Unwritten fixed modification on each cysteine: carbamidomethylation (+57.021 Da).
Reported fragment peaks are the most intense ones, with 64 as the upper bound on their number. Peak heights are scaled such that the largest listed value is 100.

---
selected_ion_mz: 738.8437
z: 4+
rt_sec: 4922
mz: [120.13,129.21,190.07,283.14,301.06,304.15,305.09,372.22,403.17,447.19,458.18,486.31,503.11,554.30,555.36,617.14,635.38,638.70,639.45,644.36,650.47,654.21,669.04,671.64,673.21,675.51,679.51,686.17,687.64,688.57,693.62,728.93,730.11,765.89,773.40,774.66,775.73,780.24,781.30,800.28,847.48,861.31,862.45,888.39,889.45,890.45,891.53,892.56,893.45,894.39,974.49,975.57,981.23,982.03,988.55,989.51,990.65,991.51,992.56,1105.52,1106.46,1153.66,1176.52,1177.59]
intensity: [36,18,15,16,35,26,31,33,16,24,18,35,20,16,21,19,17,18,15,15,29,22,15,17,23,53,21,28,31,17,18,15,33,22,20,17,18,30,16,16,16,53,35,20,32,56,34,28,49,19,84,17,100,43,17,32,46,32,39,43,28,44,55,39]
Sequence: HVN[+0.9840]GQDQIVPGLYACGEAACASVHGANR (0.80) / other (0.20)
Fragment assignments: {"447.19": "b8++", "486.31": "y9++", "554.30": "y5+", "635.38": "y6-H2O+ or b6-NH3+", "650.47": "y13++", "687.64": "y20+++", "730.11": "y14++", "765.89": "y15++", "780.24": "b7+", "781.30": "b7+ 13C", "893.45": "b8+", "894.39": "b8+ 13C", "974.49": "b9-H2O+", "975.57": "b9-H2O+ 13C", "981.23": "y19++", "992.56": "b9+"}

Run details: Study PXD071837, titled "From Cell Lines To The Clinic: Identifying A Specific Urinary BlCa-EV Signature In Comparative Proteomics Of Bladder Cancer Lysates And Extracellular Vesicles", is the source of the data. Organism(s): Homo sapiens. The enzyme used for digestion was trypsin. Measured on Orbitrap Eclipse (HCD). Fragment tolerance: 0.5 m/z.